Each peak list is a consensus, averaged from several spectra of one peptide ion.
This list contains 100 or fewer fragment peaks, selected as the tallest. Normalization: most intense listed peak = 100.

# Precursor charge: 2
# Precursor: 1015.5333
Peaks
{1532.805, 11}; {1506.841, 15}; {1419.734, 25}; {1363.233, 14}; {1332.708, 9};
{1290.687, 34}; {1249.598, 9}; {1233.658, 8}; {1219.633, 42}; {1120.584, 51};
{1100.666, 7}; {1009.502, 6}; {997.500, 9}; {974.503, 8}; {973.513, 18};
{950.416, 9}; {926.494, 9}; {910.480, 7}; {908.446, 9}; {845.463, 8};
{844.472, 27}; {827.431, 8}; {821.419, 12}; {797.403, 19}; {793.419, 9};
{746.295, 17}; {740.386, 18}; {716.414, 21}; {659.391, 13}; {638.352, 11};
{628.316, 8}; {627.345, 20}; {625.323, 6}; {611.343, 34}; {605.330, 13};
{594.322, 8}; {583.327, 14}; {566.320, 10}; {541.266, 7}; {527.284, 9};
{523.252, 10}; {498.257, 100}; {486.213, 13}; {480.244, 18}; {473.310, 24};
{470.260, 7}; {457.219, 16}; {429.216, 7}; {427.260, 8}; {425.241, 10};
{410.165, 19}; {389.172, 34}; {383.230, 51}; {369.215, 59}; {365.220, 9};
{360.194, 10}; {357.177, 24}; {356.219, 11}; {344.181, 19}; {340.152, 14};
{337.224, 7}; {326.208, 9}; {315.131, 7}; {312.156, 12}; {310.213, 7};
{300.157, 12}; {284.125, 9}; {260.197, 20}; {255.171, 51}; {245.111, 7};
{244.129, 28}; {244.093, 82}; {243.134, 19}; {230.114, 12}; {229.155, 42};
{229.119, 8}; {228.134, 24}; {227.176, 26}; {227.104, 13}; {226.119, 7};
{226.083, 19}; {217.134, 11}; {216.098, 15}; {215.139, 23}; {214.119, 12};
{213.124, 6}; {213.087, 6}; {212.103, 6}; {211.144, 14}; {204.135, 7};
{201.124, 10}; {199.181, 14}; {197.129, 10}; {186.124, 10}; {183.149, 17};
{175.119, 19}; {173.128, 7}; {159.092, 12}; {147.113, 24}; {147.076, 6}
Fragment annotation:
147.113 y1
159.092 imm. W
227.176 a2
255.171 b2
260.197 y2
300.157 internal LEG
315.131 internal EGAG
357.177 internal INE
369.215 b3
457.219 internal GWNV
470.260 a4
473.310 y4
480.244 b4-H2O
486.213 internal NELE
498.257 b4
594.322 b5-NH3
611.343 b5
659.391 y5
716.414 y6
740.386 b6
797.403 b7
827.431 y8-NH3
844.472 y8
845.463 y8 M+1
910.480 b8
973.513 y9
974.503 y9 M+1
1120.584 y10
1233.658 y11
1290.687 y12
1419.734 y13
1532.805 y14
Matches:
1. (+27.99)-IINELEGIFEGAGWNVIK (99%)
Modified residues: formylation on the N-terminus | Matched intensity: 43% | Taxon: Escherichia coli | Order not shown by the fragments: I1-I2, G11-A12, N15-V16

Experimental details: The biological source of the sample is Escherichia coli. Precursors were fragmented using HCD.